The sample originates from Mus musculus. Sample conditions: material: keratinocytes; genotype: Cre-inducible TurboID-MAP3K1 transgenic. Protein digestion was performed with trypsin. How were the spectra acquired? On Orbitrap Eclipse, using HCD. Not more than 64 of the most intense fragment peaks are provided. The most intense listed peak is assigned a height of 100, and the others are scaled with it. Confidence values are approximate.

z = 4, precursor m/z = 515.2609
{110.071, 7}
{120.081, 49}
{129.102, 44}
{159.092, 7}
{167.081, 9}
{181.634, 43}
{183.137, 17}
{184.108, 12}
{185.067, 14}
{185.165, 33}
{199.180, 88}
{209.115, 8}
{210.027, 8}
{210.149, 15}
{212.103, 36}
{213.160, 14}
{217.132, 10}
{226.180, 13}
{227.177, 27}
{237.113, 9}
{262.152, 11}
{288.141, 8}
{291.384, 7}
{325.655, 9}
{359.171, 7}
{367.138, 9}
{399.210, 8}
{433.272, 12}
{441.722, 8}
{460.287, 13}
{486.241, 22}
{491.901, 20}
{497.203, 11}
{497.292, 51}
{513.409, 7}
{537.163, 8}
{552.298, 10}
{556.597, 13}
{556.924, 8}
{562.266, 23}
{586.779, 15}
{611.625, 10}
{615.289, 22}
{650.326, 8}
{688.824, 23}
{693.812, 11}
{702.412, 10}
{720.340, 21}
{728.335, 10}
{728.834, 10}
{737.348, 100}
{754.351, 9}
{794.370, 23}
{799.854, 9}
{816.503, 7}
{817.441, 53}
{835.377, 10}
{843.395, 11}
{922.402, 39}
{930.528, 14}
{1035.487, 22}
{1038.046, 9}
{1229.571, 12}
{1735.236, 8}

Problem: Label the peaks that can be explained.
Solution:
mz,ion
737.348,y13^2
199.180,a2
120.081,immonium F
922.402,y8
212.103,int PN
227.177,b2
688.824,y12^2
794.370,y14^2
562.266,y15^3
615.289,y11^2
486.241,y4
1035.487,y9
720.340,y6
491.901,y13^3
586.779,y10^2
1229.571,y11
184.108,int PN-CO
262.152,y2
728.834,y13-NH3^2
552.298,int PFGHL
835.377,y7
728.335,y13-H2O^2
399.210,y3
359.171,int FPN
110.071,immonium H

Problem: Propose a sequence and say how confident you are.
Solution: LIFPNPFGHLSDSFSHSR
Reliability: 0.99